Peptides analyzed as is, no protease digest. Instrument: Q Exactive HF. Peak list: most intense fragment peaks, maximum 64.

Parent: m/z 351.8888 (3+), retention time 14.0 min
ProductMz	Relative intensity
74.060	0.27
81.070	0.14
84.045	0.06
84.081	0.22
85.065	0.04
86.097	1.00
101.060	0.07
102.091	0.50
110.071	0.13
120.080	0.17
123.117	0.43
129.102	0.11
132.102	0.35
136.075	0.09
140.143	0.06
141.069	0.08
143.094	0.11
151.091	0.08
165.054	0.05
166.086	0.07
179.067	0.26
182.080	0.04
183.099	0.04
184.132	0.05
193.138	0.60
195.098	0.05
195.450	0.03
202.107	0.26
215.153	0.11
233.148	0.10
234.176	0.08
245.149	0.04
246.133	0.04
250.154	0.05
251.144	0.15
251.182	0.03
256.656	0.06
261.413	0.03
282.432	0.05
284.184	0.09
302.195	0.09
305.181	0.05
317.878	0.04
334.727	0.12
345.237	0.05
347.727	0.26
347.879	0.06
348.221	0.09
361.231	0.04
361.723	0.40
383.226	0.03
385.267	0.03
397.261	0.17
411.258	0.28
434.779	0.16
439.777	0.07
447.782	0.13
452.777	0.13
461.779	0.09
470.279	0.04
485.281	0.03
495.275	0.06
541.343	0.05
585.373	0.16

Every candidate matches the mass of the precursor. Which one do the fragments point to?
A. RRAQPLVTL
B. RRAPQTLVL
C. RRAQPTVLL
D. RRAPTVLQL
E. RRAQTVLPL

A, sequence RRAQPLVTL.

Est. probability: 99%
Annotated peaks: 86.10: imm(L/I), 361.72: b6^2, 132.10: y1, 411.26: b7^2, 74.06: imm(T), 452.78: b8-H2O^2, 233.15: y2, 461.78: b8^2, 256.66: b4^2, 495.28: b4-NH3, 84.05: imm(Q-NH3), 305.18: b5^2